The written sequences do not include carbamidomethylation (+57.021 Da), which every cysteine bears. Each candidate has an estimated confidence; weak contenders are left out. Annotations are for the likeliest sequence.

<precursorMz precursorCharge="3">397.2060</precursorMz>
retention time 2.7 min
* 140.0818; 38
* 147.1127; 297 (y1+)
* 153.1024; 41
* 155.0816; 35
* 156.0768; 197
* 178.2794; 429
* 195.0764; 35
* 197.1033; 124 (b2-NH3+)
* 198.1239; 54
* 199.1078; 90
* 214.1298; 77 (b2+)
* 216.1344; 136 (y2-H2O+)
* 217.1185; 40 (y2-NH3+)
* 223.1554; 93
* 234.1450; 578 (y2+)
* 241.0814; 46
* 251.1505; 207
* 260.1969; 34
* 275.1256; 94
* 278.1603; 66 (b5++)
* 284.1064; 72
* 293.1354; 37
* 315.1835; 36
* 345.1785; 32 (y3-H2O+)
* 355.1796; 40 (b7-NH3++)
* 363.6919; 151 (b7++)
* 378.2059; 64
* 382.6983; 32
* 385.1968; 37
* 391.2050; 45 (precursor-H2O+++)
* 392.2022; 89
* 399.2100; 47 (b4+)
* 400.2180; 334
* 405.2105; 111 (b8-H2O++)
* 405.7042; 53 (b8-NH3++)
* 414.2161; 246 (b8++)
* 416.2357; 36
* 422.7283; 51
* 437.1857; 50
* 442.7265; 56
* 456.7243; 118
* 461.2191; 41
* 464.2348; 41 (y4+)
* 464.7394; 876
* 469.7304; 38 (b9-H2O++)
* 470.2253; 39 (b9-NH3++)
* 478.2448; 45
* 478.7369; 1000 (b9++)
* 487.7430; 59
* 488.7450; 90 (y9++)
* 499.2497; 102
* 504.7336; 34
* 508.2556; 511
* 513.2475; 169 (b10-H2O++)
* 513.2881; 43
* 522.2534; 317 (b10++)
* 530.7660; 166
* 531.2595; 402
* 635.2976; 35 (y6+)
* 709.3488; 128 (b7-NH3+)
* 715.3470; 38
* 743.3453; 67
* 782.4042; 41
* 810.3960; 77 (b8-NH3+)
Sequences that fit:
1. GRGQRGNTESK (prob. 0.99)
PTMs: none; Formula: C45H80N20O18; Calculated monoisotopic mass: 1188.5959 Da; Matched intensity: 45%; Bond coverage: 7 of 10; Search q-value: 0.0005; Source protein: Ribosome quality control complex subunit TCF25 (TCF25, Q9BQ70); Position in protein: 95-105; Taxon: Homo sapiens; Residues the ladder does not order: G1-R2, G3-Q4, G6-N7

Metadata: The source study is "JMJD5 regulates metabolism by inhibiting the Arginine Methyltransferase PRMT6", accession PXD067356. Species listed for the study: Homo sapiens and Mus musculus. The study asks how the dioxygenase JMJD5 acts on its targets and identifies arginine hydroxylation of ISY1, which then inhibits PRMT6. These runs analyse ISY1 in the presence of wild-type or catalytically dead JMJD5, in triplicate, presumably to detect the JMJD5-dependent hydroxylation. Recorded for this sample: genotype: JMJD5 wild type. Digestion was done with trypsin. Instrument used: Orbitrap Fusion Lumos. Fragmentation used: HCD.